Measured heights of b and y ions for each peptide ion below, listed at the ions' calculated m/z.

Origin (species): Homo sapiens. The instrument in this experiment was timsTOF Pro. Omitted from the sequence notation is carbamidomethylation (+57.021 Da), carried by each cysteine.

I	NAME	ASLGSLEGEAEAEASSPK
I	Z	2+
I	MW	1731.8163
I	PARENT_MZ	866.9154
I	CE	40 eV
m/e|Relative intensity|Ion
244.17|77|y2
272.16|100|b3
329.18|67|b4
416.21|77|b5
418.23|90|y4
529.30|37|b6
658.34|20|b7
689.35|17|y7
889.43|45|y9
1018.47|20|y10
1075.49|18|y11
1204.53|22|y12
1317.62|35|y13
1461.67|67|y15

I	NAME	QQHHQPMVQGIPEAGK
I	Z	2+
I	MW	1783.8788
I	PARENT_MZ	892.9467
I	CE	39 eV
m/e|Relative intensity|Ion
275.17|62|y3
394.18|100|b3
501.27|27|y5
659.30|76|b5
799.43|24|y8
1284.63|12|b11
1391.71|40|y13

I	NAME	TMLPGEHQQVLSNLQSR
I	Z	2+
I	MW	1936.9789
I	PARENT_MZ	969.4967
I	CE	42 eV
m/e|Relative intensity|Ion
233.10|81|b2
262.15|100|y2
346.18|44|b3
390.21|77|y3
500.25|12|b5
503.29|47|y4
617.34|12|y5
629.30|68|b6
704.37|59|y6
766.36|63|b7
817.45|23|y7
916.52|57|y8
1044.58|68|y9
1121.54|11|b10
1234.62|36|b11
1309.70|55|y11

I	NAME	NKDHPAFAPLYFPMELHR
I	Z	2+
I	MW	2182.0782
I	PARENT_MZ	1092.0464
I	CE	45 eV
m/e|Relative intensity|Ion
312.18|76|y2
358.17|61|b3
495.23|41|b4
685.35|58|y5
782.40|86|y6
810.39|39|b7
881.43|73|b8
929.47|14|y7
1091.56|82|b10
1092.53|100|y8
1254.63|37|b11

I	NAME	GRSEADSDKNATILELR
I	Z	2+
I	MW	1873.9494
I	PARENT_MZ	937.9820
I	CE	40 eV
m/e|Relative intensity|Ion
288.20|17|y2
417.25|38|y3
430.20|39|b4
530.33|59|y4
616.27|92|b6
643.41|98|y5
744.46|32|y6
815.50|100|y7
818.33|42|b8
946.42|80|b9
1057.64|33|y9
1060.47|44|b10
1259.70|18|y11

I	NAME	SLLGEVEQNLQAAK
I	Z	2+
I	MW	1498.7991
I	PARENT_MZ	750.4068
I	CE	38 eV
m/e|Relative intensity|Ion
201.12|69|b2
218.15|35|y2
289.19|22|y3
314.21|9|b3
371.23|35|b4
417.25|54|y4
500.27|49|b5
530.33|50|y5
599.34|74|b6
644.37|54|y6
728.38|50|b7
772.43|38|y7
856.44|29|b8
901.47|100|y8
970.48|38|b9
1000.54|94|y9
1129.58|56|y10
1186.61|62|y11
1282.66|19|b12
1299.69|8|y12

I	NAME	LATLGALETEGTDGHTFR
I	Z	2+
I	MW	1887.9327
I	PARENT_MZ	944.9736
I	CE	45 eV
m/e|Relative intensity|Ion
286.18|100|b3
399.26|36|b4
423.24|51|y3
456.28|78|b5
527.32|67|b6
560.29|36|y4
617.32|85|y5
640.40|38|b7
732.34|17|y6
833.39|60|y7
890.41|15|y8
999.54|79|b10
1019.45|32|y9
1120.50|69|y10
1249.54|61|y11
1362.63|31|y12
1490.69|42|y14

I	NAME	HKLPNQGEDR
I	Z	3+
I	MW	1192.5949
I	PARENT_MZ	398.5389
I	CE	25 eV
m/e|Relative intensity|Ion
266.16|31|b2
290.15|50|y2
295.67|79|b5^2+
379.25|45|b3
419.19|54|y3
476.21|100|y4
590.34|42|b5
604.27|28|y5
718.31|39|y6
815.36|31|y7

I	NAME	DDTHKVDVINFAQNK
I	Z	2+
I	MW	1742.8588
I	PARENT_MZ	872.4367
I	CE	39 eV
m/e|Relative intensity|Ion
261.16|60|y2
389.21|49|y3
460.25|69|y4
469.17|100|b4
597.26|90|b5
696.33|70|b6
721.36|29|y6
811.36|35|b7
834.45|56|y7
910.43|48|b8
933.52|31|y8
1023.51|30|b9
1048.54|12|y9
1147.61|13|y10
1275.71|48|y11

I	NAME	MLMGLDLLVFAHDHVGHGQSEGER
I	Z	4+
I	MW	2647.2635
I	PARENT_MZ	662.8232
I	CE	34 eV
m/e|Relative intensity|Ion
245.13|50|b2
361.18|48|y3
376.17|23|b3
433.19|10|b4
450.20|65|y8^2+
478.71|26|y9^2+
490.23|26|y4
528.25|59|y10^2+
577.26|43|y5
596.78|100|y11^2+
654.29|43|y12^2+
661.30|20|b6
705.32|37|y6
722.82|60|y13^2+
758.34|56|y14^2+
762.34|36|y7
774.39|16|b7
797.40|41|b14^2+
831.87|26|y15^2+
881.41|45|y16^2+
899.40|60|y8
937.95|35|y17^2+
956.42|73|y9
972.48|67|b18^2+
986.54|17|b9
994.49|85|y18^2+
1052.00|8|y19^2+
1055.49|32|y10
1108.55|10|y20^2+
1137.06|64|y21^2+
1192.55|19|y11
1307.57|35|y12

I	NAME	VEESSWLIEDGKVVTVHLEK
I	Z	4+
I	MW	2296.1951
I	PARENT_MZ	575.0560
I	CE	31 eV
m/e|Relative intensity|Ion
229.12|53|b2
276.16|42|y2
358.16|31|b3
389.24|20|y3
462.78|39|y8^2+
526.30|67|y4
555.34|20|y10^2+
612.85|100|y11^2+
625.37|35|y5
677.37|76|y12^2+
718.30|16|b6
726.41|56|y6
733.91|67|y13^2+
790.46|49|y14^2+
825.48|44|y7
831.39|8|b7
883.50|38|y15^2+
924.55|55|y8
970.53|8|y17^2+
1109.67|47|y10
1224.69|8|y11
1353.74|8|y12